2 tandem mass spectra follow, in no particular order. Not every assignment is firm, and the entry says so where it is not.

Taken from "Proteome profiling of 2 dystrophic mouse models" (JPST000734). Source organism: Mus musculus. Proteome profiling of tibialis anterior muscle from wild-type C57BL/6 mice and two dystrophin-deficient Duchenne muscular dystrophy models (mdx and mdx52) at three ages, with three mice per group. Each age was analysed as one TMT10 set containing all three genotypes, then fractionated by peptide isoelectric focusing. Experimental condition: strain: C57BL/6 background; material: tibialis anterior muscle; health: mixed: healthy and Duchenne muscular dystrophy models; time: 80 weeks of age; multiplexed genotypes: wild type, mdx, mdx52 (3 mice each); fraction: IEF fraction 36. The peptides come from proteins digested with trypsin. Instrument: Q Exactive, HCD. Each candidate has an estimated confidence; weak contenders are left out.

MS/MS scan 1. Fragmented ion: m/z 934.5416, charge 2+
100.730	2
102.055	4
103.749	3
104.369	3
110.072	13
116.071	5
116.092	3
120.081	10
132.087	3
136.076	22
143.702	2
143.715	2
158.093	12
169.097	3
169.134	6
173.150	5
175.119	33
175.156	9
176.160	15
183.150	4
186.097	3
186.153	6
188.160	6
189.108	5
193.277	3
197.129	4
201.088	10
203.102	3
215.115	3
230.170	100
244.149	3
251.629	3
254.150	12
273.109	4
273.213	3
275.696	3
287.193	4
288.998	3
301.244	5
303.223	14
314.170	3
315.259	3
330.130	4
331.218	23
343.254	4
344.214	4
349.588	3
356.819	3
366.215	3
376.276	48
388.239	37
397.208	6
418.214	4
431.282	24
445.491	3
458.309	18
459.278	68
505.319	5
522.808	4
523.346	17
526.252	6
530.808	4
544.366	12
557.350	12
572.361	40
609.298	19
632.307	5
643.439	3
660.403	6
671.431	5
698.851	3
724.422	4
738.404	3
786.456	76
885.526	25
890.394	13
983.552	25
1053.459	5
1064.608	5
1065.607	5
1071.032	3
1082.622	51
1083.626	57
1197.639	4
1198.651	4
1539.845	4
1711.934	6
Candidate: [TMT6plex]-TGAIVDVPVGE[Methyl]ELLGR
Conf.: low
Not ruled out: [TMT6plex]-TGAIVDVPVGEE[Methyl]LLGR - low
The site of the modification is ambiguous.
Neutral mass: 1867.069 Da
Fragment annotation (top candidate):
imm(E): 102.055
y1-NH3: 158.093
int VP-CO: 169.134
y1: 175.119
int VP: 197.129
int GE[Methyl]: 201.088
y2-NH3: 215.115
tag ion: 230.170
int PVG: 254.150
int E[Methyl]E: 273.109
a1: 303.223
int VDV: 314.170
int GE[Methyl]E: 330.130
b1: 331.218
b2: 388.239
int PVGE[Methyl]: 397.208
a3: 431.282
y4: 458.309
b3: 459.278
int PVGE[Methyl]E: 526.252
a4: 544.366
b4: 572.361
a5: 643.439
b5: 671.431
b6: 786.456
b7: 885.526
y9: 983.552
y10-H2O: 1064.608
y10-H2O isotope: 1065.607
y10: 1082.622
y10 isotope: 1083.626
y11: 1197.639
y11 isotope: 1198.651

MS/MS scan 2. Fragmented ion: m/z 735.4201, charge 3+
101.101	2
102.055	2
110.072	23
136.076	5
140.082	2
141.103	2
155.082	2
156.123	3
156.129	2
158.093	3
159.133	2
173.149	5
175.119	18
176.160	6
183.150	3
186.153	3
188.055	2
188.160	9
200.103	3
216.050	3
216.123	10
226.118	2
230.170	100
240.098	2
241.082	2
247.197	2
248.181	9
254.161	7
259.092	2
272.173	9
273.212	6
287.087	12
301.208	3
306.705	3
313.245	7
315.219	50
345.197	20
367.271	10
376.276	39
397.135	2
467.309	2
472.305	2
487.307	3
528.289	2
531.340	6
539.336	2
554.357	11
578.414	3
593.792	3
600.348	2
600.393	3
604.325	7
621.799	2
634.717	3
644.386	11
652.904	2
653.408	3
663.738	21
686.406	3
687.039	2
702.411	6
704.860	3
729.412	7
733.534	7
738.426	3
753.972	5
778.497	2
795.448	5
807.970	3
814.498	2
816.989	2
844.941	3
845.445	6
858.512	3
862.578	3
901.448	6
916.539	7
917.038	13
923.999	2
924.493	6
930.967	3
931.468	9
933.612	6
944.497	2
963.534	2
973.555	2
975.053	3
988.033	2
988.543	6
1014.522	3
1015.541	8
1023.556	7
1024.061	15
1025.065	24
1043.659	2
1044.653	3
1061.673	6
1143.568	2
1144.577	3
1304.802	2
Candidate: [TMT6plex]-DAQEK[Succinyl]LEQAEK[TMT6plex]K[TMT6plex]
Conf.: high
Theoretical neutral mass: 2203.2305 Da
Error: +3.6 ppm
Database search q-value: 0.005
Neutral mass: 2203.238 Da
Residues the ladder does not order: A2-K5
Fragment annotation:
imm(E): 102.055
tag ion: 230.170
b1: 345.197
y2²⁺: 367.271
y1: 376.276
y4²⁺: 467.309
y5²⁺: 531.340
prec-H2O³⁺: 729.412
y2: 733.534
y3: 862.578
b5: 901.448
y4: 933.612
b6: 1014.522
y5-H2O: 1043.659
y5-NH3: 1044.653
y5: 1061.673
b7: 1143.568
b7 isotope: 1144.577